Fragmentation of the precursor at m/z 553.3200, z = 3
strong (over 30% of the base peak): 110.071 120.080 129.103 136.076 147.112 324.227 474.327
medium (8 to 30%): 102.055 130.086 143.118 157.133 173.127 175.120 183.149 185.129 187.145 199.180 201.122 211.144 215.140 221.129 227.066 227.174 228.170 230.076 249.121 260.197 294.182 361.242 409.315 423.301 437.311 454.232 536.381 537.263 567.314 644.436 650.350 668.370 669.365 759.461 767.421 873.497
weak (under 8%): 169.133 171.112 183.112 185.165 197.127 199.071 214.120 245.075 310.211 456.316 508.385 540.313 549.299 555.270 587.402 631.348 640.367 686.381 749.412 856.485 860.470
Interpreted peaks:
y1 +K 147.112
y2 +I 260.197
y3 +T 361.242
y4 +L 474.327
y5 +I 587.402
y6 +G 644.436
y7 +D 759.461
y8 +N 873.497
b2 +ED 245.075
b6 686.381
y1-H2O 129.103
y1-NH3 130.086
y4-H2O 456.316
y8-NH3 856.485
b2-H2O 227.066
b4-H2O 454.232
b5-H2O 567.314
b6-H2O 668.370
b7-H2O 767.421
a1 102.055
Likeliest peptide: EDVKITVNDGILTIK
Posterior probability: 99%
Theoretical neutral mass: 1656.9298 Da; Share of listed intensity explained: 42%; Cleavages seen: 10 of 14; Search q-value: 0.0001; Order not fixed by the main ion series: E1-D2, V3-T6

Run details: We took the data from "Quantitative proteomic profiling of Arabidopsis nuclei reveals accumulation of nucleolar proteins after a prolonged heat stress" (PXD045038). The sample under study is from Arabidopsis thaliana. Experimental condition: strain: Col-0; material: seedling nuclei; time: 15-day-old seedlings; medium: MS medium with 1% sucrose; extract: nuclear protein extract. For digestion, trypsin was used. Spectra from Q Exactive Plus.